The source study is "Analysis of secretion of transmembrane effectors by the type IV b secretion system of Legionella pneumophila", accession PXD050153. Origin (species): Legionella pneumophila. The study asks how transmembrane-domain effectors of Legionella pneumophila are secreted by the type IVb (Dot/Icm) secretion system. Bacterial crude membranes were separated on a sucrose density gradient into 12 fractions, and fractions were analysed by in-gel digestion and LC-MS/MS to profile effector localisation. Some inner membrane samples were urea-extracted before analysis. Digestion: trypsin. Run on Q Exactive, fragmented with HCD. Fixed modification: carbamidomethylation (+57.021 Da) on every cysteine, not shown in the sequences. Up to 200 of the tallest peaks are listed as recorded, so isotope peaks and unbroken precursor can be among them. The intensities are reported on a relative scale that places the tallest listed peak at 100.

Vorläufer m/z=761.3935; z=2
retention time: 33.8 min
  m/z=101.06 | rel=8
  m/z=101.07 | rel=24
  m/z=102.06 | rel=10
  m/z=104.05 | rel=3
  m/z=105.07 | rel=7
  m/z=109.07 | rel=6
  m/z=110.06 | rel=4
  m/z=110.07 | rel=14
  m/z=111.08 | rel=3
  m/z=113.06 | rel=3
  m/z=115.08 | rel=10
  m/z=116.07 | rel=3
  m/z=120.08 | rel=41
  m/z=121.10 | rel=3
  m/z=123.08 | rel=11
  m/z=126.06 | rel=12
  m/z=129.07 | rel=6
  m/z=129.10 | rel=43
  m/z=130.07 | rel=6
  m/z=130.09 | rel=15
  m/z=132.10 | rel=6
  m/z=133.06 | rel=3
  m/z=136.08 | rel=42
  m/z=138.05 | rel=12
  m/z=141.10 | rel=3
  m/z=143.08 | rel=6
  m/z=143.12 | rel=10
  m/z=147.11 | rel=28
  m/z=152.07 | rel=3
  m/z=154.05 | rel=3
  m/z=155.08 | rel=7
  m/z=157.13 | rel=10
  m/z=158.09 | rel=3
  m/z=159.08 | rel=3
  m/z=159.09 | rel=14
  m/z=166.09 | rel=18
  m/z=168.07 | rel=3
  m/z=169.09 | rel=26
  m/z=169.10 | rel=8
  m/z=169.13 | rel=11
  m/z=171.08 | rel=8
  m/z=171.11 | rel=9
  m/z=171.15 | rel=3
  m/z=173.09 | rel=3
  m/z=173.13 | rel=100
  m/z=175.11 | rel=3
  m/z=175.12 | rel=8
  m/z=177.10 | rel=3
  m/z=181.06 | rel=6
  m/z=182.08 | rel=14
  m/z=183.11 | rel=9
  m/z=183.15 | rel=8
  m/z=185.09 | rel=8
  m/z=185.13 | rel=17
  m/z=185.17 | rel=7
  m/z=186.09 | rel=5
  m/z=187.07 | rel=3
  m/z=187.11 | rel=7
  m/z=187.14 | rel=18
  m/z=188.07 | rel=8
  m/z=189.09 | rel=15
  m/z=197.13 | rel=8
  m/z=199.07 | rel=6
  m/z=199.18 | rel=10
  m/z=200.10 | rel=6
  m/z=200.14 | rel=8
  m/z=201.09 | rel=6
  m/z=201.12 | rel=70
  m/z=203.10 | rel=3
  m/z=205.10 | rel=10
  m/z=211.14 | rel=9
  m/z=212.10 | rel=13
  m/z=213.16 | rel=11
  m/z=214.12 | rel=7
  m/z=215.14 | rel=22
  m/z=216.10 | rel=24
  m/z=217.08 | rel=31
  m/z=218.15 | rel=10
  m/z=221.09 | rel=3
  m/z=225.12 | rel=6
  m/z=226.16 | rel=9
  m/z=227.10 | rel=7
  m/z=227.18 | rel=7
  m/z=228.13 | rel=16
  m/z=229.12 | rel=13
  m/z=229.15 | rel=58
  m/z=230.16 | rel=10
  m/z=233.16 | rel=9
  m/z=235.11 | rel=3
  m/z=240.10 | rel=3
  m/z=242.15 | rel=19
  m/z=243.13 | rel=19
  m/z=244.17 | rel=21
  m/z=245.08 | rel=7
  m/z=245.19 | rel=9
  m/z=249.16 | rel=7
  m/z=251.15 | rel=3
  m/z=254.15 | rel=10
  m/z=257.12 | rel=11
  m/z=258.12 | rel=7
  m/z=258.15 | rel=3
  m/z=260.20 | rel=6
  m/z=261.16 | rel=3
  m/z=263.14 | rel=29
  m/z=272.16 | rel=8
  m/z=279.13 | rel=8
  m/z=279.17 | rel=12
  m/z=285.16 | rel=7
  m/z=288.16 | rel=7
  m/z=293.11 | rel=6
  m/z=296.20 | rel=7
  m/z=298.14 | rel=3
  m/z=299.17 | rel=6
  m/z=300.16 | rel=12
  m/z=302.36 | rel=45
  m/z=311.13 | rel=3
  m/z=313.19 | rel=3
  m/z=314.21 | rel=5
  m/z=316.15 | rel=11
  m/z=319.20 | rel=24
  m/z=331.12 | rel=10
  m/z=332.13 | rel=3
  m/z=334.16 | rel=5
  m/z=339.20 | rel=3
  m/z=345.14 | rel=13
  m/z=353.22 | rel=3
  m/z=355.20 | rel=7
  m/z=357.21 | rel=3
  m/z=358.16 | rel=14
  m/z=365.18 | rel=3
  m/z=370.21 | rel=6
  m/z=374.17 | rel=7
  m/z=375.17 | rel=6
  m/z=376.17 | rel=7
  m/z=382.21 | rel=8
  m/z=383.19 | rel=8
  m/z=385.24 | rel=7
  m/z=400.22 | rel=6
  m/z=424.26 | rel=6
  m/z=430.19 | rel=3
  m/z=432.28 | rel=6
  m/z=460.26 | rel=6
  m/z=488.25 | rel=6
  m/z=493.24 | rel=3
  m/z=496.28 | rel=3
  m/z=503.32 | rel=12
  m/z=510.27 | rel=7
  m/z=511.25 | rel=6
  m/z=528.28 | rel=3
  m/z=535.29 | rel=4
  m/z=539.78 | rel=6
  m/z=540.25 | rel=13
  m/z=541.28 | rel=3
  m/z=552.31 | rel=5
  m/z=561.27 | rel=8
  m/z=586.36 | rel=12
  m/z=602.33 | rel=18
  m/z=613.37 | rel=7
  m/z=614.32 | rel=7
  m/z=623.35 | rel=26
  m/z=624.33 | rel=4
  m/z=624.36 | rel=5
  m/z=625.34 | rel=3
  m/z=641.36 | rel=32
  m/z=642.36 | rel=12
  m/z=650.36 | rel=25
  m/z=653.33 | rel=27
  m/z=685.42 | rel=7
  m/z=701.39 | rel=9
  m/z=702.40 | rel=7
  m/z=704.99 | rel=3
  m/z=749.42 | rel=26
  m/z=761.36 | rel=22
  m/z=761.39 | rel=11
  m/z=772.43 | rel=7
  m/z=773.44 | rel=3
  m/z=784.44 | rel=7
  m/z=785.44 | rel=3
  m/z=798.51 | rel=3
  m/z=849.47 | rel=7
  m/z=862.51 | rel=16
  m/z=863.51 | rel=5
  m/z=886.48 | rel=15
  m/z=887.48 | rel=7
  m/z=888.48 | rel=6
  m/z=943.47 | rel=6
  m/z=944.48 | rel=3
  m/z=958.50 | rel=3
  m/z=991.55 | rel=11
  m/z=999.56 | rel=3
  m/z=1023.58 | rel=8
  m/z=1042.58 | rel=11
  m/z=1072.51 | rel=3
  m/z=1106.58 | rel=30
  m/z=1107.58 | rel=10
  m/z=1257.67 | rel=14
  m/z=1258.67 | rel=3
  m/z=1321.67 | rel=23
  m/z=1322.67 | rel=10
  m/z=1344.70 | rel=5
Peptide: TVSQDELVM[Oxidation]AITAK
Confidence in the match: 99%
Lower-ranked matches: none in contention
Mods: oxidation on M9
Elemental formula: C64H112N16O24S
Calculated mass: 1520.7756 Da
Mass error: -2.1 ppm
Explained intensity: 29%
Bonds covered: 12 of 13
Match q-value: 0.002
Precursor neutral mass: 1520.772 Da
Stretches of unproven order: T1-V2
Matched peaks:
147.11,y1
218.15,y2
319.20,y3
432.28,y4
503.32,y5
650.36,y6
749.42,y7
862.51,y8
991.55,y9
496.28,y9++
1106.58,y10
1321.67,y12
201.12,b2
288.16,b3
129.10,y1-H2O
130.09,y1-NH3
200.14,y2-H2O
586.36,y6-CH4SO
685.42,y7-CH4SO
798.51,y8-CH4SO
1042.58,y10-CH4SO
1257.67,y12-CH4SO
183.11,b2-H2O
1072.51,b10-H2O
173.13,a2
761.39,precursor++
331.12,internal SQD
357.21,internal AITA
358.16,internal DEL
430.19,internal VSQD
101.07,immonium Q
102.06,immonium E
104.05,immonium M
332.13,internal SQD isotope
863.51,y8 isotope
1107.58,y10 isotope
1258.67,y12-CH4SO isotope
1322.67,y12 isotope